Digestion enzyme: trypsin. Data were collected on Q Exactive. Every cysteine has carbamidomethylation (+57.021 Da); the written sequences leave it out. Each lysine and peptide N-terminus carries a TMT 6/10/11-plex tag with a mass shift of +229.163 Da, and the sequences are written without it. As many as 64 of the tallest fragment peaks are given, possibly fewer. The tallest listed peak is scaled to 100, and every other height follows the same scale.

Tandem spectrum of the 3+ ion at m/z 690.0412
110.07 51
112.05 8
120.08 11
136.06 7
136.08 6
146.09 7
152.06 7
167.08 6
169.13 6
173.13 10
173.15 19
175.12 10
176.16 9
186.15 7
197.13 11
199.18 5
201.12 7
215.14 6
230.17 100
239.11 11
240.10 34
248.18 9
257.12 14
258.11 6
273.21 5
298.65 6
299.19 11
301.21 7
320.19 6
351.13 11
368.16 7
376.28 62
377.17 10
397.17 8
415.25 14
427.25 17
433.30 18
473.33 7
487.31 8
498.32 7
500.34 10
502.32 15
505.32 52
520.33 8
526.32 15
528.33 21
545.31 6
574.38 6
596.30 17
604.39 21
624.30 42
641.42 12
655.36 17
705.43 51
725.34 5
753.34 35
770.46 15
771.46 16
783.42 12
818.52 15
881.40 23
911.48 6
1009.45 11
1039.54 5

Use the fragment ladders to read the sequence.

Given a precursor m/z of 690.0412 and a charge of 3+, the neutral mass equals 2067.102 Da.

Take water plus a proton (19.018) as the start and read the y series from the C-terminus:
y1 376.28: +357.26 = K(+229.16)
y2 505.32: +129.04 = E
y3 604.39: +99.07 = V
y4 705.43: +101.04 = T
y5 818.52: +113.09 = L/I
Beyond the last y ion, up to the whole peptide (MH+): 1249.59 = a gap, not read here

b series, read from the N-terminus, beginning at a proton (1.007):
b1 397.17: +396.16 = S(+79.97) with the terminal +229.16
b3 624.30: +227.13 = a mass that would fit A + R, or L/I + N, or Q + V
b4 753.34: +129.04 = E
b5 881.40: +128.06 = Q
b6 1009.45: +128.05 = Q

The complement of y 818.52 lies 241.15 from b 1009.45: a mass that would fit L/I + Q

Sequence with mass gaps: S(+79.97)[227.13]EQQ[241.15]LTVEK. Read L as L or I.

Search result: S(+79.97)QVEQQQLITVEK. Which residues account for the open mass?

The gap of 227.13 is QV, calculated 227.127.
The gap of 241.15 is QL, calculated 241.143.
The whole peptide comes to 2067.102 Da, against 2067.102 measured.

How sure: 0.99
Identified fragments: 173.13 = internal TV-CO | 197.13 = internal IT-H2O | 201.12 = internal TV | 215.14 = internal IT | 230.17 = tag ion | 240.10 = internal EQ-H2O | 257.12 = internal QQ | 258.11 = internal EQ | 376.28 = y1 | 397.17 = b1 | 427.25 = b2-H3PO4 | 487.31 = y2-H2O | 505.32 = y2 | 526.32 = b3-H3PO4 | 596.30 = a3 | 604.39 = y3 | 624.30 = b3 | 655.36 = b4-H3PO4 | 705.43 = y4 | 725.34 = a4 | 753.34 = b4 | 783.42 = b5-H3PO4 | 818.52 = y5 | 881.40 = b5 | 911.48 = b6-H3PO4 | 1009.45 = b6 | 1039.54 = b7-H3PO4